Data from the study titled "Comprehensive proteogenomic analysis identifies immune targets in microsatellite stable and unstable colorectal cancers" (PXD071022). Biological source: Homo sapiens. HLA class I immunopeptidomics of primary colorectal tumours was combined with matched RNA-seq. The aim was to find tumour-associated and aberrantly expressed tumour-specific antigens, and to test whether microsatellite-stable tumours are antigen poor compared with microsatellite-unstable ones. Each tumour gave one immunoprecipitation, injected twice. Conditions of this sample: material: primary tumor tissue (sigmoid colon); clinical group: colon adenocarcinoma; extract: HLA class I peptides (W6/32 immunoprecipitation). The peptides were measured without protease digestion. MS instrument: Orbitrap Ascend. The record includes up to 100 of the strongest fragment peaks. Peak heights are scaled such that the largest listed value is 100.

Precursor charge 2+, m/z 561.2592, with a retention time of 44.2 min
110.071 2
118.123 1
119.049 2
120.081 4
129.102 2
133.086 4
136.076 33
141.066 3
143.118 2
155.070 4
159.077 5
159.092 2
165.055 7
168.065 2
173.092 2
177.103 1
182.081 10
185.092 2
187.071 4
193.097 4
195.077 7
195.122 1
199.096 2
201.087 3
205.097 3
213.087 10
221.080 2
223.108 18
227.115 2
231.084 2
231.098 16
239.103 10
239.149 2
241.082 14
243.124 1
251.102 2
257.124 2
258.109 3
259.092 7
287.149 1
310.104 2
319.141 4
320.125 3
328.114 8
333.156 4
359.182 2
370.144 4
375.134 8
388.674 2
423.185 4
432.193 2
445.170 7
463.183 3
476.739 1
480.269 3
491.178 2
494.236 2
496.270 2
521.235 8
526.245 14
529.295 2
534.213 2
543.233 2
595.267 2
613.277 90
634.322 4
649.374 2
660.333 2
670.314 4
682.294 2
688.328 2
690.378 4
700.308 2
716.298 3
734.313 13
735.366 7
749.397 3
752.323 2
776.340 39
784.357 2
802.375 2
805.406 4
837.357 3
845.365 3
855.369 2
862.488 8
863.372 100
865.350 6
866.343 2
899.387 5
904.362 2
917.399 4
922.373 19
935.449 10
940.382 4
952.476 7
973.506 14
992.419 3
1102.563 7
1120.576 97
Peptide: GEAETITTHY
How sure: 90%
Calculated monoisotopic mass: 1120.5037 Da
Intensity explained: 12%
Bonds covered: 7 of 9
Residues whose order the peaks leave open: G1-E2
Fragment matches: 110.071 immonium H, 136.076 immonium Y, 159.077 a2+, 182.081 y1+, 187.071 b2+, 258.109 b3+, 319.141 y2+, 359.182 y6-H2O++, 521.235 y4+, 634.322 y5+, 735.366 y6+, 935.449 y8+
Another precursor seems to contribute: EESYSRMGY/2 at m/z 561.23, with 239.103 y2+, 259.092 b2+, 370.144 y3+, 526.245 y4+, 613.277 y5+, 752.323 b6+, 776.340 y6+, 863.372 y7+, 940.382 b8+, 992.419 y8+